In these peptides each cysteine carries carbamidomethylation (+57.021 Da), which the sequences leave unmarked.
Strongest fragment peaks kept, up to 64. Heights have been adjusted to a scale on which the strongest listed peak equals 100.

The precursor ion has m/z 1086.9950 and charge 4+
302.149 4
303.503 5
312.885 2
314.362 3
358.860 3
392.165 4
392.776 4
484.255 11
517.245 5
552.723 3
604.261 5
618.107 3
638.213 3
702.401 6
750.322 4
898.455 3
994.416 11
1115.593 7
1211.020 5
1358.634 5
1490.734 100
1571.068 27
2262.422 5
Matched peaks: int(FGP) = 302.149, int(PFM[Oxidation]) = 392.165, b5 = 517.245, int(PYDDL) = 604.261, y6 = 702.401, b10 = 994.416, y10 = 1115.593, y13 = 1490.734
Candidates, best first: {"TLAACSSSTDPTCYSGFGPFM[Oxidation]PGFVTVPYDDLNALEAELK": "low"}

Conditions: Source organism: Schistosoma mansoni. Sample conditions: material: esophageal fragment; time: adult, 45 days after mouse infection. The proteins had been digested by trypsin.